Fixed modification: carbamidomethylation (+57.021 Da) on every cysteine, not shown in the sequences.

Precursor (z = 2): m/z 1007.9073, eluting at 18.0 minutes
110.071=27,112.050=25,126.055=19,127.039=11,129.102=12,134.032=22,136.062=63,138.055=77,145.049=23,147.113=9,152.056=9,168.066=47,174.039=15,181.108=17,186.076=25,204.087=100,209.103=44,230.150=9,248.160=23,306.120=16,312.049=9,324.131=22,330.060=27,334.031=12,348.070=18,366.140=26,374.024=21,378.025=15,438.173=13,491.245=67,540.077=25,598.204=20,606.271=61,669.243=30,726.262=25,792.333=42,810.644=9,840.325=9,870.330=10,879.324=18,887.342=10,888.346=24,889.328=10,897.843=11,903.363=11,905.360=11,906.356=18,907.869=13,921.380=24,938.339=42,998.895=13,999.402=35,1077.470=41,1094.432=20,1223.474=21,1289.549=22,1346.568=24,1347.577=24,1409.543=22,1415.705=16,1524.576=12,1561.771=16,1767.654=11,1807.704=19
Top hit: HADNCAGPDGVEGEN(+0.98)GGETK 99%
Modifications: deamidation on N15 | Molecular formula: C78H119N25O36S | Precursor error: +1.5 ppm | Share of listed intensity explained: 47% | Cleavages seen: 13 of 19 | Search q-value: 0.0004 | Protein match: Transcriptional repressor CTCF (Ctcf, Q61164) | Taxon: Mus musculus
Assignments: y_5 at 491.245, y_6 at 606.271, b_2 at 209.103, y_8 at 792.333, b_9 at 938.339, y_11 at 1077.470, b_6 at 669.243, Imm-H at 110.071, b_7 at 726.262, y_9 at 921.380, y_14 13C at 1347.577, y_14 at 1346.568, y_2 at 248.160, y_13 at 1289.549, b_3 at 324.131, b_14 at 1409.543, b_12 at 1223.474, b_5 at 598.204, b_11 at 1094.432, a_2 at 181.108, b_3-H2O at 306.120, b_4 at 438.173, prec-H2O++ at 998.895, b_15 at 1524.576, y_1-H2O at 129.102, b_18 at 1767.654, y_9-H2O at 903.363, y_1 at 147.113, y_2-H2O at 230.150

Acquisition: Species of origin: Mus musculus. Conditions of this sample: strain: Min6; material: pancreatic beta cell line cells; treatment: anti-Flag pull-down; extract: Flag immunoprecipitation eluate. The digesting enzyme was trypsin. Tandem mass spectra were obtained on Orbitrap Fusion Lumos by means of HCD fragmentation.